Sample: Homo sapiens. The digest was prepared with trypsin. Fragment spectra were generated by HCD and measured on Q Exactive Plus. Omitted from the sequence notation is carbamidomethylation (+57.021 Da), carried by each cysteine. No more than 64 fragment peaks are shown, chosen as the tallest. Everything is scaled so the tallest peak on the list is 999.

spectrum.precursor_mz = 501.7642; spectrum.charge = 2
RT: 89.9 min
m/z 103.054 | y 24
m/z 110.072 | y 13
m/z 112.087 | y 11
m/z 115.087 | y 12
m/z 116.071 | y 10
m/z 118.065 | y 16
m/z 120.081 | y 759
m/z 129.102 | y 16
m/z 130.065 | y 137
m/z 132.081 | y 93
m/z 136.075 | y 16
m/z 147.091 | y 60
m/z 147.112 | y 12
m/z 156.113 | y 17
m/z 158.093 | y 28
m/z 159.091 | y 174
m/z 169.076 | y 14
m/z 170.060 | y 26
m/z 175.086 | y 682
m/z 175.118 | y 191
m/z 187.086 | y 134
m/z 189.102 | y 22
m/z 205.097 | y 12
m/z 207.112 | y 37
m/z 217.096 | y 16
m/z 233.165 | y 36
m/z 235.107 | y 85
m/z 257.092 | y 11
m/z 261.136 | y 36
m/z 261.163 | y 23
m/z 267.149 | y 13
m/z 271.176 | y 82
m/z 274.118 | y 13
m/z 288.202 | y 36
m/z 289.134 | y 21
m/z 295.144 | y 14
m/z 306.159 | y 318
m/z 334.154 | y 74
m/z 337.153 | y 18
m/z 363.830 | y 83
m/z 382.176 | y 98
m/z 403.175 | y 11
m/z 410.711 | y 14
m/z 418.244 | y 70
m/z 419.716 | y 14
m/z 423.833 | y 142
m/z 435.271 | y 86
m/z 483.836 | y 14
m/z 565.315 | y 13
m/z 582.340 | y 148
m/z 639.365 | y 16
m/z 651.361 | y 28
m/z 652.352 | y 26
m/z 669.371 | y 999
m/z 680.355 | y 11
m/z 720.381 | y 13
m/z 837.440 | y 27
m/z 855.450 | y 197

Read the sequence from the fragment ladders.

The precursor appears at m/z 501.7642 with charge 2+; its neutral mass is 1001.514 Da.

y ions: C-terminus first, starting mass water plus a proton (19.018):
y1 175.118: +156.100 = R
y2 288.202: +113.084 = L/I
y3 435.271: +147.069 = F
y4 582.340: +147.069 = F
y5 669.371: +87.031 = S
y6 855.450: +186.079 = W
Subtract the last y ion from the whole peptide (MH+): 147.07 = F

Matched peptide: FWSFFLR. Calculated mass: 1001.512 Da. Telling L from I takes more than these masses.

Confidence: 99%
Peak annotations:
ion	m/z
y5	669.371
imm F	120.081
a2	306.159
y6	855.450
y1	175.118
imm W	159.091
y4	582.340
int(SFF)	382.176
y3	435.271
int(SF)	235.107
y2-NH3	271.176
b2	334.154
y3-NH3	418.244
int(SF-CO)	207.112
y2	288.202
y5-H2O	651.361
y1-NH3	158.093
y6-H2O	837.440
int(SF-H2O)	217.096
y6-NH3²⁺	419.716
int(FF)	295.144
y4-NH3	565.315
int(FF-CO)	267.149
int(WS)	274.118
b3-H2O	403.175
imm R-NH3	112.087